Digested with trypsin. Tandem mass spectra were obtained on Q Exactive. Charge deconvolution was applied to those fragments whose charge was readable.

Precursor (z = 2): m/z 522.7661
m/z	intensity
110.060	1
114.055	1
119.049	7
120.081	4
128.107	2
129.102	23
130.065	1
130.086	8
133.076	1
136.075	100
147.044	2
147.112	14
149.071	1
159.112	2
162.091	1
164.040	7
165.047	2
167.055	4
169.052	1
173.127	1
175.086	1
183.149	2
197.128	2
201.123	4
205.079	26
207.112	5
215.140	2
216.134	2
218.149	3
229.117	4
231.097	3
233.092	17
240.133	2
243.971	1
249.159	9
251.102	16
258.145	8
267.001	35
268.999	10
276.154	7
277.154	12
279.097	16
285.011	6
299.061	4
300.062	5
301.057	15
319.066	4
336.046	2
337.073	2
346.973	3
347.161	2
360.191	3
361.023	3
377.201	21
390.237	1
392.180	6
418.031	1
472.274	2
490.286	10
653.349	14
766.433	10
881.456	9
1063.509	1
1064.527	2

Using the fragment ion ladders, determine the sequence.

The 2+ precursor at m/z 522.7661 corresponds to a neutral mass of 1043.518 Da.

Here is the y series, read from the C-terminus and starting from water plus a proton (19.018):
y1 147.112: +128.094 = K
y2 276.154: +129.042 = E
y3 377.201: +101.047 = T
y4 490.286: +113.085 = L/I
y5 653.349: +163.063 = Y
y6 766.433: +113.084 = L/I
y7 881.456: +115.023 = D
Difference between MH+ and the last y ion: 163.07 = Y

Stepping through the b ions from the N-terminus, beginning from a proton (1.007):
b2 279.097: +278.090 = tentatively D + Y, or F + M, or M + M(+15.99), order unknown
b3 392.180: +113.083 = L/I

The sequence assigned to this spectrum is YDIYLTEK, and its computed mass is 1043.518 Da. These steps cannot tell L from I.

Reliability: high
Fragment assignments: [(129.102, "y1-H2O"), (130.086, "y1-NH3"), (136.075, "imm(Y)"), (147.112, "y1"), (197.128, "internal LT-H2O"), (201.123, "internal DI-CO"), (215.140, "internal LT"), (229.117, "internal DI"), (231.097, "internal TE"), (249.159, "internal IY-CO"), (251.102, "a2"), (258.145, "y2-H2O"), (276.154, "y2"), (277.154, "internal IY"), (279.097, "b2"), (377.201, "y3"), (390.237, "internal IYL"), (392.180, "b3"), (472.274, "y4-H2O"), (490.286, "y4"), (653.349, "y5"), (766.433, "y6"), (881.456, "y7")]